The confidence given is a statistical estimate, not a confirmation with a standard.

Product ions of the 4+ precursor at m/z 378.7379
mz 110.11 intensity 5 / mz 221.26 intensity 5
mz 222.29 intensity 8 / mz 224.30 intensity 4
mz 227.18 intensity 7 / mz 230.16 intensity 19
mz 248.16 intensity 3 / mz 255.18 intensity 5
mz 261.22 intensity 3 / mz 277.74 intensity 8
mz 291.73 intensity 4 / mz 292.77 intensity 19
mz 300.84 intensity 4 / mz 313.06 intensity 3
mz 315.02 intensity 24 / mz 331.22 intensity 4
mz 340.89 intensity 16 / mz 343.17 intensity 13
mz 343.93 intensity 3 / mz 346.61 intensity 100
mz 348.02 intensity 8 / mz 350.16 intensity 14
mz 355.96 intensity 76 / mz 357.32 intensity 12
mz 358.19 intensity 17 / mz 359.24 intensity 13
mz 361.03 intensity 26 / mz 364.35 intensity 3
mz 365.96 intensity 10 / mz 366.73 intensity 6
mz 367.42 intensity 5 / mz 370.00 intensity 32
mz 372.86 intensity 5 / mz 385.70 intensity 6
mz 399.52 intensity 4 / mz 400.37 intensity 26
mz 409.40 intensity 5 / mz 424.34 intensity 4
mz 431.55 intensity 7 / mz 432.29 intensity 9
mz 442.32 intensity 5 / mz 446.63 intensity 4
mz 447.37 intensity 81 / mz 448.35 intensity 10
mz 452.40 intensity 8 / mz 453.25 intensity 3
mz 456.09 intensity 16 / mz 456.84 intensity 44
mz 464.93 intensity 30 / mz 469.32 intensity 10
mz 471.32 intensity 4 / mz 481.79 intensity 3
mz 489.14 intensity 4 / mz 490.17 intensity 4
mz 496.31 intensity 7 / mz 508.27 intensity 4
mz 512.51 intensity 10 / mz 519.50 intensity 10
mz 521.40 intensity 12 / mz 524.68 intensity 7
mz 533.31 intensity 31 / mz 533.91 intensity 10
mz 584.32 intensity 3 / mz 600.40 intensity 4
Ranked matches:
1) K[TMT6plex]IEISQHAK[TMT6plex]	0.55
2) [TMT6plex]-KIEISQHAK[TMT6plex]	0.25
3) anything else	0.20
The peaks do not settle the modification site.
Fragment assignments, taking the likeliest candidate:
H immonium 110.11
y3++ 292.77
b7+++ 355.96
y1-H2O 358.19
y5++ 400.37
y2 447.37
y2 isotope 448.35
y6++ 456.84
b6++ 464.93
b2 471.32
y7++ 521.40
b7++ 533.31
y3 584.32
b3 600.40

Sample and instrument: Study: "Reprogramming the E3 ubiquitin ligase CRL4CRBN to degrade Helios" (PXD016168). The sample was obtained from Homo sapiens. Sample details: run type: fraction series; strain: Jurkat; material: cells; health: T-cell acute lymphoblastic leukemia cell line; time: 4 hours; tmt channels: vehicle (DMSO) x3, ALV1 1 µM, ALV2 1 µM; fraction: 15. Protein digestion was performed with trypsin. These are CID spectra acquired on Orbitrap Fusion Lumos. Fragment m/z values are accurate only to about 0.5.